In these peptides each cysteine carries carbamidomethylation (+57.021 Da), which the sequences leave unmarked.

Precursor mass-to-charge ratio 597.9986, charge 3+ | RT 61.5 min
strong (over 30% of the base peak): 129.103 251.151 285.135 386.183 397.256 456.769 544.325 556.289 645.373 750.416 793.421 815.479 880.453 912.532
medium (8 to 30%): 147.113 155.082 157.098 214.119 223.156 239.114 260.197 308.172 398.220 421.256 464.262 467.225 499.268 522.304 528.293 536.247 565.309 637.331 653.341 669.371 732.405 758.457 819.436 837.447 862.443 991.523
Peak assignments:
815.479  y(7)
645.373  y(5)
397.256  y(3)
386.183  int TFH
129.103  a(1)
456.769  y(8)^2+
793.421  b(7)
251.151  int LH
912.532  y(8)
544.325  y(4)
880.453  b(8)
285.135  int FH
464.262  b(4)
862.443  b(8)-H2O
260.197  y(2)
157.098  b(1)
565.309  b(5)
653.341  int PGLTFH
758.457  y(6)
155.082  int PG
499.268  int LTFH
223.156  int LH-CO
147.113  y(1)
467.225  int HTLD
398.220  int FHI
239.114  int HT
308.172  int GLH
214.119  b(2)
ID: [+43.0058]-LGLHTLDSPGLTFHIK - 0.99
Mods: carbamylation on the N-terminus
Error: +3.4 ppm
Bond coverage: 13 of 15
Source protein: Granzyme M (GZMM, P51124)
Residues: 79-94
Observed mass: 1790.974 Da

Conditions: Sampled organism(s): Homo sapiens. Experimental condition: clinical group: histologically normal; time: adult; material: natural killer cells; extract: basic reversed-phase peptide fractionation; method: basic reversed-phase fractionation, LTQ Orbitrap Elite; fraction: 28. Method used for fragmentation: HCD.